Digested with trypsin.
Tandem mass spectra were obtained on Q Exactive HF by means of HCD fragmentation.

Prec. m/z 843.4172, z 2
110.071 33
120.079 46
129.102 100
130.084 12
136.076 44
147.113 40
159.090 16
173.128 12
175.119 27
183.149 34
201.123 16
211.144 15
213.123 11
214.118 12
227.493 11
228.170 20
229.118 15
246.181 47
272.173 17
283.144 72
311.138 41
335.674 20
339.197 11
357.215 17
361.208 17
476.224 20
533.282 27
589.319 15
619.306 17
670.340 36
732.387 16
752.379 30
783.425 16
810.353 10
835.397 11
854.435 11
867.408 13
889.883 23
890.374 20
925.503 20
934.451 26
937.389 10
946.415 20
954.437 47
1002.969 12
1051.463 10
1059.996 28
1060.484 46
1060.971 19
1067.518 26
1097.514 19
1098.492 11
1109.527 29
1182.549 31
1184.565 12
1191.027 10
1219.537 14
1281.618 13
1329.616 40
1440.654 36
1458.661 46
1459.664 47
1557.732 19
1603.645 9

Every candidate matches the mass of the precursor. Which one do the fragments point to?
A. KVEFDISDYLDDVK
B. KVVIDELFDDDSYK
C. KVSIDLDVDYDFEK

Answer: A
A count of matched b and y ions gives 19 for A, 4 for B and 4 for C.

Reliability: 99%
Identified fragments: 120.079 immonium F | 129.102 y1-18 | 130.084 y1-17 | 136.076 immonium Y | 147.113 y1 | 173.128 IS-28 internal | 201.123 IS internal | 211.144 b2-17 | 228.170 b2 | 229.118 VE internal | 246.181 y2 | 357.215 b3 | 361.208 y3 | 589.319 y5 | 619.306 b5 | 732.387 b6 | 752.379 y6 | 867.408 y7 | 934.451 b8 | 954.437 y8 | 1067.518 y9 | 1097.514 b9 | 1182.549 y10 | 1329.616 y11 | 1440.654 b12 | 1458.661 y12 | 1459.664 y12 13C | 1557.732 y13